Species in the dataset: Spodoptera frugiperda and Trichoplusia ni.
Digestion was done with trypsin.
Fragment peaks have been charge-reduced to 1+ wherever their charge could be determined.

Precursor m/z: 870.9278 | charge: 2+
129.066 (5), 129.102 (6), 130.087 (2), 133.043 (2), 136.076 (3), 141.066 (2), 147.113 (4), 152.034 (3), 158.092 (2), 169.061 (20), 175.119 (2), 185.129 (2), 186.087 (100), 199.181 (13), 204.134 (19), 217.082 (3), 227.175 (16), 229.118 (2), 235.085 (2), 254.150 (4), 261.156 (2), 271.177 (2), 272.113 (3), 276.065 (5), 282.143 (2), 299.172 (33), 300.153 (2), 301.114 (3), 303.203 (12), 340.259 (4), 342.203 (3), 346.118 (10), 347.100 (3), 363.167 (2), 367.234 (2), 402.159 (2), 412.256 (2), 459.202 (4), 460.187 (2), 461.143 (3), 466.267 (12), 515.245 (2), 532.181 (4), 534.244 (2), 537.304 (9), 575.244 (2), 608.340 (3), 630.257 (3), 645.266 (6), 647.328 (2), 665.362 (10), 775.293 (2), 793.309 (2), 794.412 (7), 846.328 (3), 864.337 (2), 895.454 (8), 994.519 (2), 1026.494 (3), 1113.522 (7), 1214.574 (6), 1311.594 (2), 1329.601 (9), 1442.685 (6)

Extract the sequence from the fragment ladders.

The precursor ion (m/z 870.9278, charge 2+) has a neutral mass of 1739.841 Da.

y series (read from the C-terminus; start 19.018, water plus a proton):
y1 147.113: +128.095 = K
y2 204.134: +57.021 = G
y3 303.203: +99.069 = V
y4 466.267: +163.064 = Y
y5 537.304: +71.037 = A
y6 608.340: +71.036 = A
y7 665.362: +57.022 = G
y8 794.412: +129.050 = E
y9 895.454: +101.042 = T
y10 1026.494: +131.040 = M
y11 1113.522: +87.028 = S
y12 1214.574: +101.052 = T
y13 1329.601: +115.027 = D
y14 1442.685: +113.084 = L/I
Gap from the last y ion to MH+: 298.16 = residues not identified by this step

The b ladder begins at 1.007 (a proton) and is read from the N-terminus:
b2 186.087: +185.080 = maybe A + N, or G + Q; order not shown
b3 299.172: +113.085 = L/I
b4 412.256: +113.084 = L/I

What the steps support is <gap 185.080>LLDTSMTEGAAYVGK; they leave the rest open. Mass does not tell L from I, so L stands for either.

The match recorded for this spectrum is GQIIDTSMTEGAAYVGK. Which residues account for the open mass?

185.080 Da is GQ, whose residues add up to 185.080.
The whole peptide comes to 1739.840 Da, against 1739.841 measured.

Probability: 0.99
Explained peaks:
* 129.066 = internal GA
* 129.102 = y1-18
* 130.087 = y1-17
* 136.076 = Imm-Y
* 147.113 = y1
* 158.092 = a2
* 169.061 = b2-17
* 186.087 = b2
* 199.181 = internal II-28
* 204.134 = y2
* 217.082 = internal DT
* 227.175 = internal II
* 229.118 = internal ID
* 271.177 = a3
* 282.143 = b3-17
* 299.172 = b3
* 303.203 = y3
* 342.203 = internal IID
* 363.167 = internal GAAY
* 412.256 = b4
* 466.267 = y4
* 537.304 = y5
* 608.340 = y6
* 665.362 = y7
* 794.412 = y8
* 895.454 = y9
* 1026.494 = y10
* 1113.522 = y11
* 1214.574 = y12
* 1311.594 = y13-18
* 1329.601 = y13
* 1442.685 = y14